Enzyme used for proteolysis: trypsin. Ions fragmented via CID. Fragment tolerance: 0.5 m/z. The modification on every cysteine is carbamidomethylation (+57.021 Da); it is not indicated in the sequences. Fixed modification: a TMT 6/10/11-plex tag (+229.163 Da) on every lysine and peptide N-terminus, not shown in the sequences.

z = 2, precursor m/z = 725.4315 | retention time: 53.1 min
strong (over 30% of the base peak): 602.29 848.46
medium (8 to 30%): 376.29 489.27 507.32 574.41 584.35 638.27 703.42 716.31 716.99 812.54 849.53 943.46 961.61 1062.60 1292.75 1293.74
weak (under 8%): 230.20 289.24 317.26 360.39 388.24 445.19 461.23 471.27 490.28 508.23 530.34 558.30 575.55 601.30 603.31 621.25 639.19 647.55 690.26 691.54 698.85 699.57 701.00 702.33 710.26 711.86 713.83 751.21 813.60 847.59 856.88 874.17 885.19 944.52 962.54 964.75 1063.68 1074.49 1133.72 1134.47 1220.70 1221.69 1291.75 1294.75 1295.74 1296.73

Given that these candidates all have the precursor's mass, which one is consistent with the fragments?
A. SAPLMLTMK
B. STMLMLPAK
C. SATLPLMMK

C: SATLPLMMK. Compare the matched b and y ions: 8 for A, 4 for B and 16 for C.

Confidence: confident, 99%
Interpreted peaks:
y5 848.46
b4 602.29
b3 489.27
y5 M+1 849.53
b4-H2O 584.35
precursor-H2O++ 716.31
y6 961.61
y2 507.32
y7 1062.60
y3 638.27
a4 574.41
y1 376.29
b6 812.54
b7 943.46
b2 388.24
b4 M+1 603.31
y8 1133.72
b1 317.26
b8 1074.49
b3-H2O 471.27
y6 M+1 962.54
y3 M+1 639.19
y7 M+1 1063.68
a3 461.23
a1 289.24
b6 M+1 813.60
y3-NH3 621.25
y2 M+1 508.23